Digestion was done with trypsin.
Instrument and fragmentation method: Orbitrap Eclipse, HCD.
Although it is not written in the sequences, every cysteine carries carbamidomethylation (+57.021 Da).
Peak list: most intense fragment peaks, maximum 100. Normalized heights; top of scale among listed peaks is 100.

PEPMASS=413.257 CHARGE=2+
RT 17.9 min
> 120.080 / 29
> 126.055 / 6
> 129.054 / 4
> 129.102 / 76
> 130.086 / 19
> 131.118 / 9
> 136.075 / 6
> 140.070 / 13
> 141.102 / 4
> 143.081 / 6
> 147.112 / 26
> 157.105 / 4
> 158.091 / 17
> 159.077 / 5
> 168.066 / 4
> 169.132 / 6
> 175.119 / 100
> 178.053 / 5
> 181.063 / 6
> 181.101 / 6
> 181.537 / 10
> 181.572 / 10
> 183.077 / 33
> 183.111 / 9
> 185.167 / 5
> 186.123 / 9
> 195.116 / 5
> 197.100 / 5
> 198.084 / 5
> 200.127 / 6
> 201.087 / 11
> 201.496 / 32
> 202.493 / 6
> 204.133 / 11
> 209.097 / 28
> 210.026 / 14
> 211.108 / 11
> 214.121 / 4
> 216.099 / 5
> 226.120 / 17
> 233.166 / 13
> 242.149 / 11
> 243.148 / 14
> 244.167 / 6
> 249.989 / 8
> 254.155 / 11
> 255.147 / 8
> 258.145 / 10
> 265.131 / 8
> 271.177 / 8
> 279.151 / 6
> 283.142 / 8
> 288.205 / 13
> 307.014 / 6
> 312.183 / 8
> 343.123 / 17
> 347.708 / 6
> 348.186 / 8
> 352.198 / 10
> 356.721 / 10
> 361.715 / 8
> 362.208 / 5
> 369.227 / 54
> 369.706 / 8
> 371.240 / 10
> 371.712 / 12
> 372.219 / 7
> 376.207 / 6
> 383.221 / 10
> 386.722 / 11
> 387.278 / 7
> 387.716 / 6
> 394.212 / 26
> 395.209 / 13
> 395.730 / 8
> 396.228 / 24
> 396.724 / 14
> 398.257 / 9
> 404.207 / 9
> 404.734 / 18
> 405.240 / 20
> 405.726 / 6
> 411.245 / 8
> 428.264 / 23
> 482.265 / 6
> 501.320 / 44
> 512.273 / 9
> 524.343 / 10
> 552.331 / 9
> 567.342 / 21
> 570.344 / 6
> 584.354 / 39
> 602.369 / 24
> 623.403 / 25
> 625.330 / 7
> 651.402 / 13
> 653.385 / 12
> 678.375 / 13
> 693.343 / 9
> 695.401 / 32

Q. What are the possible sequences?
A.
1. IQRGPVR (0.90)

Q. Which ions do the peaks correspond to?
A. [(158.091, "y1-NH3+"), (175.119, "y1+"), (242.149, "b2+"), (371.240, "y3+"), (398.257, "b3+"), (428.264, "y4+"), (552.331, "b5+"), (567.342, "y5-NH3+"), (584.354, "y5+"), (623.403, "a6+"), (651.402, "b6+"), (695.401, "y6-NH3+")]

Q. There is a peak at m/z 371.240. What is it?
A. It is y3+ at m/z 371.240: the last 3 residues (PVR), charge 1+.